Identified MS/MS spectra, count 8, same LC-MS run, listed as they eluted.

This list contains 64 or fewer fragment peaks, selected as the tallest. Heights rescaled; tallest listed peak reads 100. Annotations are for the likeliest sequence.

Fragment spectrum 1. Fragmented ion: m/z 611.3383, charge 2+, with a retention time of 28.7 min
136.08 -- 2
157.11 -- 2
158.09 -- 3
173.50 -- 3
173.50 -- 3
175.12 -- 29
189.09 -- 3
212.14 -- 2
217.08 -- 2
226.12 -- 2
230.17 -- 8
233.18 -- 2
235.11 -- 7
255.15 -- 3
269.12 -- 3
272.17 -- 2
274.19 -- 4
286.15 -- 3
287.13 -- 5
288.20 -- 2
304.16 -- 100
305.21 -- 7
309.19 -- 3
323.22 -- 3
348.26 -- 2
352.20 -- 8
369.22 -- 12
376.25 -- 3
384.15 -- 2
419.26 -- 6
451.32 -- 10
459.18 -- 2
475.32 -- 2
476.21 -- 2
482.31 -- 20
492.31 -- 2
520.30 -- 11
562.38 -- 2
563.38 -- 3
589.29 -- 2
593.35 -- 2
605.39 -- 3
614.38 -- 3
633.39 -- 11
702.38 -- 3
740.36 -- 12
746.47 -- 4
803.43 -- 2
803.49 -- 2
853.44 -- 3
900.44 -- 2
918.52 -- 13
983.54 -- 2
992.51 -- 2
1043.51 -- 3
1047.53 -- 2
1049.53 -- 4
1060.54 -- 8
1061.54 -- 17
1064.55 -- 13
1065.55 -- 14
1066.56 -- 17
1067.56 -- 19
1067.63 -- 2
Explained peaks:
175.12 y1
304.16 y2
476.21 y4
589.29 y5
702.38 y6
803.43 y7
419.26 b1
520.30 b2
633.39 b3
746.47 b4
803.49 b5
918.52 b6
157.11 y1-18
158.09 y1-17
286.15 y2-18
287.13 y2-17
459.18 y4-17
492.31 a2
605.39 a3
305.21 intact tag
ID: [+304.2071]-NTLLGDER
Confidence: 99%
Error: -5.3 ppm

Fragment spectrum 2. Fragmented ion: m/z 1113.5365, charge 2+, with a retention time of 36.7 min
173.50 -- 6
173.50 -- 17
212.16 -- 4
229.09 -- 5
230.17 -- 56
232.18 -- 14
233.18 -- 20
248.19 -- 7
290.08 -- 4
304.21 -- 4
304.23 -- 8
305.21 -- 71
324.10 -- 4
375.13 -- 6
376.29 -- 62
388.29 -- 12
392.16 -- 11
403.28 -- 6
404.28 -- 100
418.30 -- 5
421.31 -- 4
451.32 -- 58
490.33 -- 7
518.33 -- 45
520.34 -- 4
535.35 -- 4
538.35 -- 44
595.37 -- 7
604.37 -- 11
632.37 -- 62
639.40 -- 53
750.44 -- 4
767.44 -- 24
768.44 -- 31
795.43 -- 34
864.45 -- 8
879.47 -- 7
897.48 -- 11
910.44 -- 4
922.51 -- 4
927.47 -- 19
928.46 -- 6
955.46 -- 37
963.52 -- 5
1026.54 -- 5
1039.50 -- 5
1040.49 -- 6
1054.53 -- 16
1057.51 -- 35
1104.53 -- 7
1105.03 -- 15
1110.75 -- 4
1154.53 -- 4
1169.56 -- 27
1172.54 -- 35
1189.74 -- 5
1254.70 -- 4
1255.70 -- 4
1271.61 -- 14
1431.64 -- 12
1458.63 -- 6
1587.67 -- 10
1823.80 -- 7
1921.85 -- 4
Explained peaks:
451.32 y1
538.35 y2
639.40 y3
768.44 y4
897.48 y5
1057.51 y6
1172.54 y7
1271.61 y8
1431.64 y9
404.28 b1
518.33 b2
632.37 b3
795.43 b4
955.46 b5
1054.53 b6
1169.56 b7
1458.63 b9
1587.67 b10
520.34 y2-18
750.44 y4-18
879.47 y5-18
1039.50 y6-18
1040.49 y6-17
1154.53 y7-18
376.29 a1
490.33 a2
604.37 a3
767.44 a4
927.47 a5
1026.54 a6
1104.53 parent-18^2
1105.03 parent-17^2
229.09 int. NN
290.08 int. C[+57.0215]E
324.10 int. YC[+57.0215]
375.13 int. C[+57.0215]VD
392.16 int. NNY
305.21 intact tag
ID: [+304.2071]-VNNYC[+57.0215]VDC[+57.0215]EETSK[+304.2071]
Confidence: 99%
Error: -0.2 ppm

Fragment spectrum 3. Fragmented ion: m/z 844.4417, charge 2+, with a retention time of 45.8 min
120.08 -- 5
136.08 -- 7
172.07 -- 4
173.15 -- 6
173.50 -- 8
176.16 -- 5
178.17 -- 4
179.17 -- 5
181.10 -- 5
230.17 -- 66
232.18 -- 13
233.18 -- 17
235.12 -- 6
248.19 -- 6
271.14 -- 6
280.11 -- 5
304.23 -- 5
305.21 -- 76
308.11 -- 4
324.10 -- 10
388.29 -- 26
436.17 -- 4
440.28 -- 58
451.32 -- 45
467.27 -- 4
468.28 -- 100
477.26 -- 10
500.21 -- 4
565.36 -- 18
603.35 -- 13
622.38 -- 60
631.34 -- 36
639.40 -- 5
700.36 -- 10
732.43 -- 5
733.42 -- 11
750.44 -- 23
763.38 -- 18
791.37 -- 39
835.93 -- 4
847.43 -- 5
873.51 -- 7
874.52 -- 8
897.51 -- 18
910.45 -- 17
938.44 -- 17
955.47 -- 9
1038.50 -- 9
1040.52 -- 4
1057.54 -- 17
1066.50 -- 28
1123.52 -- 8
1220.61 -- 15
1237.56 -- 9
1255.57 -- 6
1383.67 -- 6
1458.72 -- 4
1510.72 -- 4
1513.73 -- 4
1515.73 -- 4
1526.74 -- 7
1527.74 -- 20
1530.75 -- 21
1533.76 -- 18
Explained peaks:
451.32 y1
565.36 y2
622.38 y3
750.44 y4
897.51 y5
1057.54 y6
1220.61 y7
468.28 b1
631.34 b2
791.37 b3
938.44 b4
1066.50 b5
1123.52 b6
1237.56 b7
732.43 y4-18
733.42 y4-17
1040.52 y6-17
440.28 a1
603.35 a2
763.38 a3
910.45 a4
1038.50 a5
835.93 parent-17^2
172.07 int. GN
280.11 int. C[+57.0215]F-28
308.11 int. C[+57.0215]F
324.10 int. YC[+57.0215]
436.17 int. C[+57.0215]FQ
120.08 imm. F
136.08 imm. Y
305.21 intact tag
ID: [+304.2071]-YYC[+57.0215]FQGNK[+304.2071]
Confidence: 99%
Error: +0.2 ppm

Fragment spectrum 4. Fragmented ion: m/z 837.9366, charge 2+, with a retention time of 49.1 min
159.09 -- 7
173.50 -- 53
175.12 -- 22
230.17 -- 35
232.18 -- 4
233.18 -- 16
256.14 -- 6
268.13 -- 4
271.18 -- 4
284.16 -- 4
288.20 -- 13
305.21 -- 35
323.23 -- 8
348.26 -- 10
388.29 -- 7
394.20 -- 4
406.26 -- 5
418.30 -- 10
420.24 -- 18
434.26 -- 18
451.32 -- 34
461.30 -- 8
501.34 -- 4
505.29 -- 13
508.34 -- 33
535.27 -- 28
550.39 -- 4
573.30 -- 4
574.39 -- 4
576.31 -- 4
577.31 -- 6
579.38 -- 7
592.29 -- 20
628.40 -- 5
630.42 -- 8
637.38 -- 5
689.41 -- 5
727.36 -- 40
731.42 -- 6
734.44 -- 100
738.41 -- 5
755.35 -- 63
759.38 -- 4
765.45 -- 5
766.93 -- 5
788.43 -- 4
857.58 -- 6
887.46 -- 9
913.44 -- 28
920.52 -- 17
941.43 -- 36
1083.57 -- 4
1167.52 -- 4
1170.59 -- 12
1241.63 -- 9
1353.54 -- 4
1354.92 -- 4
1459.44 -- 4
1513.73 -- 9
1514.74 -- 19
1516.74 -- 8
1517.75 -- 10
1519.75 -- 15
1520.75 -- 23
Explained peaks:
451.32 y1
508.34 y2
637.38 y3
734.44 y4
920.52 y5
1083.57 y6
420.24 b1
535.27 b2
592.29 b3
755.35 b4
941.43 b5
1167.52 b7
727.36 a4
913.44 a5
159.09 imm. W
305.21 intact tag
ID: [+304.2071]-DDGYWPEGK[+304.2071]
Confidence: 99%
Error: +2.4 ppm
Another precursor seems to contribute: [+304.2071]-EAPWPSAQSEIR [z=2] - y1 175.12, y2 288.20, b2 505.29, b4 788.43, y8 887.46, y10 1170.59, y11 1241.63

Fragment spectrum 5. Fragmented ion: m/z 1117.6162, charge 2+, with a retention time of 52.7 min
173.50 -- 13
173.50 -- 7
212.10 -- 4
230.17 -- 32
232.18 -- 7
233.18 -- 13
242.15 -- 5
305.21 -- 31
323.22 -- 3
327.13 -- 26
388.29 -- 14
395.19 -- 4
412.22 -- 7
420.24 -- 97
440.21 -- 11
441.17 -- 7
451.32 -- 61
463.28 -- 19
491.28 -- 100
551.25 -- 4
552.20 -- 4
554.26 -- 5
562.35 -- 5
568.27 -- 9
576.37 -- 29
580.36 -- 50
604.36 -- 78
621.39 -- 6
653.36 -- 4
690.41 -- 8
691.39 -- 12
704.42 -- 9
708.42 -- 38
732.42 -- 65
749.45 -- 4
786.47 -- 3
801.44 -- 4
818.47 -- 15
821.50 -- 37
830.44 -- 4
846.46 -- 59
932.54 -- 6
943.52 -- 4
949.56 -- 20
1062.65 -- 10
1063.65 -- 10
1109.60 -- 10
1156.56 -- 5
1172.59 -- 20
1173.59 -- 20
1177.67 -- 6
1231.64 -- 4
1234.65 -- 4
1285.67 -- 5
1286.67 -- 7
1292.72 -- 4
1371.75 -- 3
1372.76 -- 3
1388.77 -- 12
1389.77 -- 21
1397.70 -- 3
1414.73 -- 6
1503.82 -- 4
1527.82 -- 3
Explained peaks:
451.32 y1
580.36 y2
708.42 y3
821.50 y4
949.56 y5
1062.65 y6
1177.67 y7
1388.77 y9
420.24 b1
491.28 b2
604.36 b3
732.42 b4
846.46 b5
943.52 b6
1172.59 b8
1285.67 b9
562.35 y2-18
690.41 y3-18
691.39 y3-17
932.54 y5-17
1371.75 y9-17
463.28 a2
576.37 a3
704.42 a4
818.47 a5
212.10 int. NP
242.15 int. IQ
327.13 int. PND
440.21 int. PNDI
441.17 int. NPND
568.27 int. PNDIQ
305.21 intact tag
1063.65 y6 13C
1173.59 b8 13C
1286.67 b9 13C
1372.76 y9-17 13C
ID: [+304.2071]-DAIQNPNDIQLQEK[+304.2071]
Confidence: 99%
Error: -0.9 ppm

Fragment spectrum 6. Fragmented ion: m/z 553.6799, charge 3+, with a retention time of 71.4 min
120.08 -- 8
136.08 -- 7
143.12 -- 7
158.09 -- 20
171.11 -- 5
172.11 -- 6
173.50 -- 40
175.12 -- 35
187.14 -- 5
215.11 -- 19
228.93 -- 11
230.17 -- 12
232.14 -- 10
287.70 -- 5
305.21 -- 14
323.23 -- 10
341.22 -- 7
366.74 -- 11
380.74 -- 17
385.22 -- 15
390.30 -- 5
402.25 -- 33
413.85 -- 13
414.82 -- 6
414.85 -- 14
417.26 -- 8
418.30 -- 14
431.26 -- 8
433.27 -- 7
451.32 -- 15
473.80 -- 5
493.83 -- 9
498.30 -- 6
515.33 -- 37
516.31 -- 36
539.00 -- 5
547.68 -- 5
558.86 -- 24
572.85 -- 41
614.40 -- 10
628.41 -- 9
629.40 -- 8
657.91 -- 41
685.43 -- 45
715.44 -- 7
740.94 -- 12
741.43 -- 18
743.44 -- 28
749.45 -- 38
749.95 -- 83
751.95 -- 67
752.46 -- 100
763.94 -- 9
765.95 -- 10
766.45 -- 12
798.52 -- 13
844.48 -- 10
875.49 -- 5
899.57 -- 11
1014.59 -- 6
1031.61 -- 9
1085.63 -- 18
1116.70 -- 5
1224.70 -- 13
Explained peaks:
175.12 y1
232.14 y2
402.25 y4
515.33 y5
628.41 y6
685.43 y7
798.52 y8
899.57 y9
1085.63 y11
418.30 b1
287.70 b2^2
380.74 b4^2
431.26 b5^2
1031.61 b7
516.31 b7^2
572.85 b8^2
629.40 b9^2
657.91 b10^2
158.09 y1-17
215.11 y2-17
385.22 y4-17
498.30 y5-17
1224.70 y12-17
614.40 b3-17
743.44 b4-17
844.48 b5-17
1014.59 b7-17
390.30 a1
547.68 parent-18^3
143.12 int. LG-28
171.11 int. LG
341.22 int. GIIG
305.21 intact tag
ID: [+304.2071]-IRGETLGIIGLGR
Confidence: 99%
Error: +0.9 ppm

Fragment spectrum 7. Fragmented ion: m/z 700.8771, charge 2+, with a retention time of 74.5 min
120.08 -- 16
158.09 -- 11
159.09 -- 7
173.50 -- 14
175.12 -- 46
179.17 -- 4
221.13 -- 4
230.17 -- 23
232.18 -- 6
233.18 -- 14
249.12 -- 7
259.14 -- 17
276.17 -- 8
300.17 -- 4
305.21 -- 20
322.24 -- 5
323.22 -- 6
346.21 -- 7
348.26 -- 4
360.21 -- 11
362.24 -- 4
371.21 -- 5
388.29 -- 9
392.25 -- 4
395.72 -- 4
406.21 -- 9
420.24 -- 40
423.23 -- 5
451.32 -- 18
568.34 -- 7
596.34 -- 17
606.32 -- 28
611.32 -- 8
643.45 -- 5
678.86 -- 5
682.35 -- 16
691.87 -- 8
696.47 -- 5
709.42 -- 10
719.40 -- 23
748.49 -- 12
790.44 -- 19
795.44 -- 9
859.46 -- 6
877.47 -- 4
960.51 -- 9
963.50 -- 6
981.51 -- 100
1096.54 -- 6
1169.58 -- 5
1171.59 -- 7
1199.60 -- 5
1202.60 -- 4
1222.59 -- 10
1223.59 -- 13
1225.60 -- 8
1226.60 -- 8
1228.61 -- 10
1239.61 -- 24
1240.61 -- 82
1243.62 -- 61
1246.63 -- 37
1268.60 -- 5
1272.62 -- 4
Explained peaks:
175.12 y1
276.17 y2
423.23 y3
611.32 y5
682.35 y6
795.44 y7
981.51 y8
420.24 b1
606.32 b2
719.40 b3
790.44 b4
877.47 b5
158.09 y1-17
259.14 y2-17
406.21 y3-17
963.50 y8-18
859.46 b5-18
960.51 b6-18
392.25 a1
691.87 parent-18^2
221.13 int. TF-28
249.12 int. TF
300.17 int. WL
371.21 int. WLA
120.08 imm. F
159.09 imm. W
305.21 intact tag
ID: [+304.2071]-DWLASTFTR
Confidence: 99%
Error: -1.7 ppm

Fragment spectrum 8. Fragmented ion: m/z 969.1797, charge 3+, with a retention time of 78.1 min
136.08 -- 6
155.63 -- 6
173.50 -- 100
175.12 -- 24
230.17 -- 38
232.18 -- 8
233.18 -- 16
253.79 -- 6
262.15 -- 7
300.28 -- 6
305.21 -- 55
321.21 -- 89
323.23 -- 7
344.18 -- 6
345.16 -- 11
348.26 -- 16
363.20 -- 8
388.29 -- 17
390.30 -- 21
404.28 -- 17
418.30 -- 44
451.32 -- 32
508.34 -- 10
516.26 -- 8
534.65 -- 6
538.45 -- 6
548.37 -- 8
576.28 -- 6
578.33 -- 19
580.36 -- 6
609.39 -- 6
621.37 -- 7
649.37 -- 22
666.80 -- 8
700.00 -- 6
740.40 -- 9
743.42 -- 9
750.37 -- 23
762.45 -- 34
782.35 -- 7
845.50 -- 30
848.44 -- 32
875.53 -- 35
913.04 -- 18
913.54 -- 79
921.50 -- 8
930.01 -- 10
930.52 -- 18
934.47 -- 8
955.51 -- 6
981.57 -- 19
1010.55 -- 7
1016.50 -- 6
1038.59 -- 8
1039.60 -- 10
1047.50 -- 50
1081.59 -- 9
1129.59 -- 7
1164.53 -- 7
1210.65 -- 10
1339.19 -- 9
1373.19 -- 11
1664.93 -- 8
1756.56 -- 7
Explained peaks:
175.12 y1
262.15 y2
363.20 y3
750.37 y8
1047.50 y11
740.40 y12^2
848.44 y14^2
934.47 y16^2
418.30 b1
578.33 b2
649.37 b3
762.45 b4
875.53 b5
1038.59 b6
1210.65 b8
930.01 b11^2
921.50 b11-17^2
390.30 a1
621.37 a3
345.16 int. C[+57.0215]AL
136.08 imm. Y
305.21 intact tag
930.52 b11^2 13C
1039.60 b6 13C
ID: [+304.2071]-LC[+57.0215]ALLYGDSEK[+304.2071]PAESGGSVTSR
Confidence: 99%
Error: +0.8 ppm

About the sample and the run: Biological source: Rattus norvegicus. Conditions of this sample: material: whole brain. Proteolytic enzyme: trypsin. Setup: Orbitrap Fusion, HCD.